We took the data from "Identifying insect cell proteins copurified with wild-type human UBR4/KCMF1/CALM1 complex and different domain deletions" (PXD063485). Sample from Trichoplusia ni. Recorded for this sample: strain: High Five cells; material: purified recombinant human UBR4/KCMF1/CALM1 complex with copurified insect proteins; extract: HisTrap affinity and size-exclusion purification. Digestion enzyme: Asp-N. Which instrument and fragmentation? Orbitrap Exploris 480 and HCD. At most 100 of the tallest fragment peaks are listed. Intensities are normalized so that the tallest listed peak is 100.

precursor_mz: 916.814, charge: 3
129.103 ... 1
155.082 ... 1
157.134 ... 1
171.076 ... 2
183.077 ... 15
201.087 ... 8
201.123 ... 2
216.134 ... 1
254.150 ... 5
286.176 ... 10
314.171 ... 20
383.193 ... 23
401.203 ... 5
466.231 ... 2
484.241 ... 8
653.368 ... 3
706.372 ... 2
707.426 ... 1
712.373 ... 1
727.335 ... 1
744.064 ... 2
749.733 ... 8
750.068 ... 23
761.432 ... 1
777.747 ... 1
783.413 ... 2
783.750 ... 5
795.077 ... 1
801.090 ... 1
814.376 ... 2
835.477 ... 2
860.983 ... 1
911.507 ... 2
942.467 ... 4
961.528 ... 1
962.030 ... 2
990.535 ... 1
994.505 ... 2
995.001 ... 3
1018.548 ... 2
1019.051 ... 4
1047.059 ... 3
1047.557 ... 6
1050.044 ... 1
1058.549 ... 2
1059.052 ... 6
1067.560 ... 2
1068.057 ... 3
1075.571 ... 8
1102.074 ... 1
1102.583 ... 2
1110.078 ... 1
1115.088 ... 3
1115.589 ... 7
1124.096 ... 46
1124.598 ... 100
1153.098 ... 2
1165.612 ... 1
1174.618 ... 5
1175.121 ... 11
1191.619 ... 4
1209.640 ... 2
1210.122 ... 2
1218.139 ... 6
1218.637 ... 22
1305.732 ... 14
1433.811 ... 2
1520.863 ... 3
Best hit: [+42.0106]-SALSTPGGGGTTAQSKPTSGKQRYQKL, probability 0.99
Theoretical neutral mass: 2747.4202 Da; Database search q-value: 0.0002; Protein match: Protein PRRC2C-like (LOC113493000, A0A7E5VE28); Position in protein: 2-28; Precursor neutral mass: 2747.420 Da; Residues whose order the peaks leave open: S1-A2, T11-Q14, P17-K21, R23-L27
What each peak is: y5 707.426 | y6 835.477 | y11 1305.732 | y11++ 653.368 | y12 1433.811 | y13 1520.863 | y17++ 961.528 | y19++ 1018.548 | y20++ 1047.059 | y21++ 1075.571 | y22++ 1124.096 | y23++ 1174.618 | y24++ 1218.139 | b2 201.087 | b3 314.171 | b4 401.203 | y22-H2O++ 1115.088 | y22-NH3++ 1115.589 | y23-H2O++ 1165.612 | b2-H2O 183.077 | b4-H2O 383.193 | b5-H2O 484.241 | a3 286.176 | internal PG 155.082 | internal LS 201.123 | internal SK 216.134 | y17++ 13C 962.030 | y19++ 13C 1019.051 | y20++ 13C 1047.557 | y22++ 13C 1124.598 | y23++ 13C 1175.121